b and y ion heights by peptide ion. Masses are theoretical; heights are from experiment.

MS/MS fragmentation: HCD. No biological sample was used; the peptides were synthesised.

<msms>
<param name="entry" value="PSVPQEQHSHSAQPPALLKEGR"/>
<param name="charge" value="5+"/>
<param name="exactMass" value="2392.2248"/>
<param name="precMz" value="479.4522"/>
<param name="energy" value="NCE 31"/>
<Mz>175.119 181.095 185.092 232.140 245.143 284.160 301.685 327.534 358.227 361.183 376.512 381.213 393.745 405.523 429.202 442.272 452.220 468.597 471.888 489.278 490.798 497.607 504.239 509.272 543.294 560.269 564.265 602.362 607.781 628.994 633.862 638.314 643.300 671.680 704.031 707.329 715.446 786.483 839.900 883.536 980.589</Mz>
<RelativeIntensity>23 22 169 106 30 114 46 90 23 167 31 24 32 83 32 304 12 20 181 247 1000 22 42 45 59 29 49 169 27 43 28 23 72 23 74 175 61 62 24 147 90</RelativeIntensity>
<label>"y1" "y3 2+" "b2" "y2" "y4 2+" "b3" "y5 2+" "y9 3+" "y6 2+" "y3" "b10 3+" "b4" "y7 2+" "b11 3+" "b12 3+" "y8 2+" "b8 2+" "y13 3+" "b13 3+" "y4" "y9 2+" "y14 3+" "b14 3+" "b5" "y15 3+" "b16 3+" "b10 2+" "y5" "b11 2+" "y17 3+" "y12 2+" "b6" "b12 2+" "y18 3+" "y19 3+" "b13 2+" "y6" "y7" "b16 2+" "y8" "y9"</label>
</msms>

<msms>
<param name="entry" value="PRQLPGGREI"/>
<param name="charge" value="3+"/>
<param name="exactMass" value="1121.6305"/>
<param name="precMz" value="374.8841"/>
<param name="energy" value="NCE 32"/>
<Mz>127.584 132.102 191.614 248.156 254.161 261.145 296.682 314.674 382.220 417.246 431.754 474.267 495.304 513.296 531.289 628.341 741.425</Mz>
<RelativeIntensity>4 17 168 13 591 11 6 224 789 12 6 121 315 40 1000 953 7</RelativeIntensity>
<label>"b2 2+" "y1" "b3 2+" "b4 2+" "b2" "y2" "b5 2+" "y6 2+" "b3" "y3" "b8 2+" "y4" "b4" "y9 2+" "y5" "y6" "y7"</label>
</msms>

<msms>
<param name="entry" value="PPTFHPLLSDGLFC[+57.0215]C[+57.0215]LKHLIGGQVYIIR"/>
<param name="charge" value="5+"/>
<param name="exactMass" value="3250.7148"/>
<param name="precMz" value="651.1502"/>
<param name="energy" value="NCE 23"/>
<Mz>175.119 282.679 288.203 290.648 332.213 339.174 395.716 396.242 401.287 424.753 443.229 452.258 453.264 495.774 509.806 553.287 564.350 566.348 580.288 581.798 610.667 638.340 659.690 663.419 698.925 707.685 711.874 716.392 745.380 754.734 755.467 783.075 783.745 790.425 791.477 791.890 802.082 821.089 821.440 835.482 848.499 859.134 863.775 891.485 896.798 905.520 915.497 989.032 992.495 1018.604 1162.589</Mz>
<RelativeIntensity>88 132 133 32 102 37 231 52 230 31 20 145 51 32 48 60 1000 96 389 219 23 245 66 411 23 280 74 38 190 57 23 77 235 171 65 36 18 60 261 76 95 33 149 76 77 521 71 24 19 62 26</RelativeIntensity>
<label>"y1" "y4 2+" "y2" "b5 2+" "y5 2+" "b6 2+" "b7 2+" "y6 2+" "y3" "y7 2+" "b4" "b8 2+" "y8 2+" "b9 2+" "y9 2+" "b10 2+" "y4" "y10 2+" "b5" "b11 2+" "y15 3+" "b12 2+" "y16 3+" "y5" "y12 2+" "b18 3+" "b13 2+" "y18 3+" "b19 3+" "y19 3+" "y13 2+" "b20 3+" "y20 3+" "b7" "y6" "b14 2+" "b21 3+" "b22 3+" "y21 3+" "y14 2+" "y7" "y22 3+" "b23 3+" "y23 3+" "b24 3+" "y8" "y15 2+" "y16 2+" "b17 2+" "y9" "b11"</label>
</msms>

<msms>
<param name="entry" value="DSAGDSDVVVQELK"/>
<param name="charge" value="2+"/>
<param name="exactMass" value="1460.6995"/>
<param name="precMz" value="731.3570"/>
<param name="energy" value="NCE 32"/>
<Mz>147.113 203.066 260.197 274.103 331.125 389.239 446.152 517.298 533.184 616.366 630.328 648.211 715.435 747.279 814.503 846.348 929.530 945.416 1016.562 1131.589 1188.611 1259.648</Mz>
<RelativeIntensity>220 573 318 182 325 289 312 678 104 1000 17 107 957 143 451 58 433 17 676 366 770 152</RelativeIntensity>
<label>"y1" "b2" "y2" "b3" "b4" "y3" "b5" "y4" "b6" "y5" "y12 2+" "b7" "y6" "b8" "y7" "b9" "y8" "b10" "y9" "y10" "y11" "y12"</label>
</msms>

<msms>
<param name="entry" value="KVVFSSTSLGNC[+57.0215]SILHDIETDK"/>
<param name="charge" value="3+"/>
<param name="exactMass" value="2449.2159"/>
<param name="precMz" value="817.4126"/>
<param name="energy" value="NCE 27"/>
<Mz>147.113 228.171 327.239 363.187 418.729 429.204 474.307 492.230 605.314 720.341 751.351 807.893 836.451 851.409 857.400 901.933 945.449 970.484 988.965 1062.499 1083.568 1112.034 1161.568 1170.600 1444.674 1501.695</Mz>
<RelativeIntensity>281 138 184 107 108 176 166 107 303 332 217 484 346 146 462 220 366 324 585 790 118 1000 443 109 107 136</RelativeIntensity>
<label>"y1" "b2" "b3" "y3" "b8 2+" "y7 2+" "b4" "y4" "y5" "y6" "y13 2+" "y14 2+" "b8" "y15 2+" "y7" "y16 2+" "y17 2+" "y8" "y18 2+" "y19 2+" "y9" "y20 2+" "y21 2+" "y10" "y12" "y13"</label>
</msms>

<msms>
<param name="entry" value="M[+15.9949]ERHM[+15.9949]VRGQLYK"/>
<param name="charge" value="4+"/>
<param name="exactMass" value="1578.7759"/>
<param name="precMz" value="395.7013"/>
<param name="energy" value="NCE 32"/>
<Mz>147.113 217.097 277.085 285.626 310.176 359.144 382.724 383.206 386.515 423.260 432.259 433.186 435.240 478.254 505.776 570.245 574.306 579.269 608.340 635.811</Mz>
<RelativeIntensity>1000 81 43 209 675 51 121 99 179 131 540 149 241 308 269 207 84 667 59 208</RelativeIntensity>
<label>"y1" "b3 2+" "b2" "b4 2+" "y2" "b5 2+" "y6 2+" "y9 3+" "b9 3+" "y3" "y7 2+" "b3" "y10 3+" "y11 3+" "y8 2+" "b4" "y9 2+" "b9 2+" "y5" "b10 2+"</label>
</msms>

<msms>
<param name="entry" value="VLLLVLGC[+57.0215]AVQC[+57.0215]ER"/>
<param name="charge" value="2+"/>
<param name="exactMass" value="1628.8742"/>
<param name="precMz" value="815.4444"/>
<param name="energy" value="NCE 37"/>
<Mz>175.119 213.160 304.162 326.244 439.328 464.192 538.396 592.251 691.319 762.356 922.387 979.408 1092.492 1191.561 1304.645 1417.729</Mz>
<RelativeIntensity>173 791 28 760 284 93 61 130 95 129 189 1000 776 378 153 47</RelativeIntensity>
<label>"y1" "b2" "y2" "b3" "b4" "y3" "b5" "y4" "y5" "y6" "y7" "y8" "y9" "y10" "y11" "y12"</label>
</msms>